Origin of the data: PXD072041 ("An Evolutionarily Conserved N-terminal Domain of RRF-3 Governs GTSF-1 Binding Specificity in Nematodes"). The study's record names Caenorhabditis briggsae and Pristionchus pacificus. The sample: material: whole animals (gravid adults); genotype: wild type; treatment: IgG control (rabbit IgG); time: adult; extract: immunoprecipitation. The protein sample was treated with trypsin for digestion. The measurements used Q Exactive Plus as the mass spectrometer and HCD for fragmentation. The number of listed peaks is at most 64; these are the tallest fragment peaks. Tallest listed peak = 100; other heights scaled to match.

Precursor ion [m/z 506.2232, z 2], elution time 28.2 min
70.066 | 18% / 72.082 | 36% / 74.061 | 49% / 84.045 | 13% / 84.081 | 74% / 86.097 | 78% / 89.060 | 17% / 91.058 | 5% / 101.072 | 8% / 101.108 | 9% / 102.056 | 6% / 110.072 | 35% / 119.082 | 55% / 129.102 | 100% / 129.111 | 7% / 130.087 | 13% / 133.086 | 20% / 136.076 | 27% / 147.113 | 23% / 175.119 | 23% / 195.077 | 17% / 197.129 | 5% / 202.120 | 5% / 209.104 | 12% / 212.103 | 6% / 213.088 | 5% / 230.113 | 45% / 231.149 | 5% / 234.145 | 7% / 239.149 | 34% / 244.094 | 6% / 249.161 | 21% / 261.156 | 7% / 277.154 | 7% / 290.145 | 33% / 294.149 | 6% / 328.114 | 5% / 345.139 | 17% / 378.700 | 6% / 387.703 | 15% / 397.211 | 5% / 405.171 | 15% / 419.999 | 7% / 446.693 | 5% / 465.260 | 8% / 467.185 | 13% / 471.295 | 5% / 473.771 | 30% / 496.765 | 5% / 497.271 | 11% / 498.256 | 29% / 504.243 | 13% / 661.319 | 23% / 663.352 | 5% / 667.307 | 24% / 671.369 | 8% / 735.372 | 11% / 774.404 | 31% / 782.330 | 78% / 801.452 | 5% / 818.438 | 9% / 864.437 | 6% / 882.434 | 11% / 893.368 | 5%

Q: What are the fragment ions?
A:
| m/z | ion |
|---|---|
| 175.119 | y1 +R |
| 290.145 | y2 +D |
| 405.171 | y3 +D |
| 504.243 | y4 +V |
| 667.307 | y5 +Y |
| 782.330 | y6 +D |
| 230.113 | b2 +TQ |
| 345.139 | b3 +D |
| 893.368 | y7-NH3 |
| 446.693 | y7-H2O++ |
| 212.103 | b2-H2O |
| 213.088 | b2-NH3 |
| 328.114 | b3-NH3 |
| 74.061 | a1 |
| 202.120 | a2 |
| 72.082 | Imm-V |
| 84.045 | Imm-Q-NH3 |
| 101.072 | Imm-Q |
| 136.076 | Imm-Y |

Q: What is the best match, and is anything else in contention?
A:
1. TQDYVDDR [99%]

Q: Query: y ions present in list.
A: y1, y2, y3, y4, y5 and y6.

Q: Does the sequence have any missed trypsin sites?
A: None were missed.

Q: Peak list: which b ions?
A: b2 and b3.